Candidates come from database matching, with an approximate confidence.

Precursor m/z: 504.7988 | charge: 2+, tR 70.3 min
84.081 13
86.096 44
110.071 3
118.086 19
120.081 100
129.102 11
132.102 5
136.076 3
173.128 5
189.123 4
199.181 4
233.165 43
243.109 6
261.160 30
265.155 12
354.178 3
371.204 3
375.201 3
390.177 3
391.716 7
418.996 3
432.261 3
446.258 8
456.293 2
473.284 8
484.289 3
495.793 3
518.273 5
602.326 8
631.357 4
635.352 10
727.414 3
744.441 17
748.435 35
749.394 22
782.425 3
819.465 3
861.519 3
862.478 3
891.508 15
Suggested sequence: FLIKNGAFV [0.99]
Chemical formula: C50H77N11O11; Error: +2.6 ppm; Matched intensity: 77%; Backbone bonds with an ion: 5 of 8; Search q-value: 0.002; Source protein: Rabankyrin-5 (ANKFY1, Q9P2R3); Organism: Homo sapiens; Neutral mass: 1007.583 Da; Order not fixed by the main ion series: K4-A7
Fragment assignments: imm(K-17) 84.081, imm(L/I) 86.096, y1 118.086, imm(F) 120.081, a2 233.165, NGA internal 243.109, b2 261.160, y2 265.155, KNGA internal 371.204, y4-18 375.201, NGAF internal 390.177, b8^2+ 446.258, parent-18^2+ 495.793, y6 635.352, b7-17 727.414, b7 744.441, y7 748.435, y8 861.519, b8 891.508

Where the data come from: The sample material stems from Homo sapiens. Sample details: run type: fraction series; strain: SK-N-MC expressing HLA-A*02:01; material: cells; health: Ewing sarcoma; treatment: interferon gamma; dose: 100 IU/mL; time: 24 h; extract: HLA class I peptides (bb7.2 immunoprecipitation); fraction: 5. No enzymatic digestion preceded the measurement of these peptides. Instrument used: Orbitrap Fusion. Fragmentation used: HCD.